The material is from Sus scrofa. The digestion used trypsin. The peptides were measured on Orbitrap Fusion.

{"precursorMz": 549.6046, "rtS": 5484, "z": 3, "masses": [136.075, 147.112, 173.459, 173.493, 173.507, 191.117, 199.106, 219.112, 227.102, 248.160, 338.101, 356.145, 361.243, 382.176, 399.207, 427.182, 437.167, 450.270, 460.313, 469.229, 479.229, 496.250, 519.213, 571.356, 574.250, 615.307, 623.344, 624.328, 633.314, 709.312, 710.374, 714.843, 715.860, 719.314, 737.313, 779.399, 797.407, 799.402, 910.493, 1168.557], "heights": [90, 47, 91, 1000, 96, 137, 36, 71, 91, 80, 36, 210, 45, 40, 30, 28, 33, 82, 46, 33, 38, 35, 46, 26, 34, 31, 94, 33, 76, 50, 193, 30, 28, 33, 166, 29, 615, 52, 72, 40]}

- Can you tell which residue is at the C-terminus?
  Lysine, i.e. K.

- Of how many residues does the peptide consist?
  It has 14 residues.

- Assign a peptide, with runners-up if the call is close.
  AFYPEEISSM(+31.99)VLTK
Chance of being right: 0.90

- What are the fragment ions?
  797.407 y7, 356.145 PEE internal, 710.374 y6, 737.313 b6, 191.117 a2, 623.344 y5, 227.102 PE internal, 136.075 Imm-Y, 248.160 y2, 633.314 y11(2+), 910.493 y8, 219.112 b2, 147.112 y1, 460.313 y4, 361.243 y3, 382.176 b3, 479.229 b4, 199.106 PE-CO internal, 338.101 SSM(+31.99) internal, 437.167 SSM(+31.99)V internal, 469.229 PEEI internal, 714.843 y12(2+), 399.207 y7(2+), 779.399 y7-H2O

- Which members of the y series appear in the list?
  y1, y2, y3, y4, y5, y6, y7, y8, y11 and y12.

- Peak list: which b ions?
  b2, b3, b4 and b6.